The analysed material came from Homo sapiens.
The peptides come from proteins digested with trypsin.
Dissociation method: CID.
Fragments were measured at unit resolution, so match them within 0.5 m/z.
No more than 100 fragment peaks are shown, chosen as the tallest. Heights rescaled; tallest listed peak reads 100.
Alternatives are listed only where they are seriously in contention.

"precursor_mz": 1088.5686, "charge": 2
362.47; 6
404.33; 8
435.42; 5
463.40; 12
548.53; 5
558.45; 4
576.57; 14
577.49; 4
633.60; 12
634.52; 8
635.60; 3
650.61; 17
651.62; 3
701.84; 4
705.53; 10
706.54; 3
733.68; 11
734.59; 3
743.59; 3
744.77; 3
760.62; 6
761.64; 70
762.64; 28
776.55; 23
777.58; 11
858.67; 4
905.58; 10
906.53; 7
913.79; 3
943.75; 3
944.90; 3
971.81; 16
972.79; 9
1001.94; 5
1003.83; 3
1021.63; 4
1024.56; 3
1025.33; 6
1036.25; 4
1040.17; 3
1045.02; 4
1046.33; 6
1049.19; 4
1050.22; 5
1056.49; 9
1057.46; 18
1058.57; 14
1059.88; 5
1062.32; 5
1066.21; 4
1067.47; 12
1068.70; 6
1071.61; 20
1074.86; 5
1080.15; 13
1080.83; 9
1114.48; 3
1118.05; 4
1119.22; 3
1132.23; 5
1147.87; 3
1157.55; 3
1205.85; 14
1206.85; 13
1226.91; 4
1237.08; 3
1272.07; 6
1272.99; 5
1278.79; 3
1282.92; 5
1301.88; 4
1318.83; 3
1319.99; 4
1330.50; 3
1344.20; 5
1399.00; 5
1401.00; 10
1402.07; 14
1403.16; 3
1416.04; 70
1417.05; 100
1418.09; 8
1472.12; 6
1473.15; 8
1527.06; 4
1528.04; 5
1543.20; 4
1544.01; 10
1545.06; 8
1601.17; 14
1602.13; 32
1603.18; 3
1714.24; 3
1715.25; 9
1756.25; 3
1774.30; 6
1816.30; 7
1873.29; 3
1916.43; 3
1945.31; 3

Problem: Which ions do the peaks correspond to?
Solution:
  362.47 b1
  404.33 y4
  435.42 a2
  463.40 b2
  548.53 a3
  558.45 b3-H2O
  576.57 b3
  577.49 b3 M+1
  633.60 b4
  705.53 y7
  706.54 y7 M+1
  733.68 a5
  743.59 b5-H2O
  744.77 b5-NH3
  761.64 b5
  762.64 b5 M+1
  776.55 y8
  777.58 y8 M+1
  858.67 b6
  905.58 y9
  906.53 y9 M+1
  943.75 a7
  971.81 b7
  972.79 b7 M+1
  1205.85 y11
  1206.85 y11 M+1
  1272.07 b9
  1272.99 b9 M+1
  1301.88 y12-NH3
  1318.83 y12
  1399.00 y13-NH3
  1401.00 b10
  1416.04 y13
  1472.12 b11
  1527.06 y14-NH3
  1543.20 b12
  1544.01 y14
  1545.06 y14 M+1
  1601.17 y15
  1714.24 y16

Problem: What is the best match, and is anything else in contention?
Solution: (+304.21)-GTLGQPLNWEAATEAASR (prob. 99%)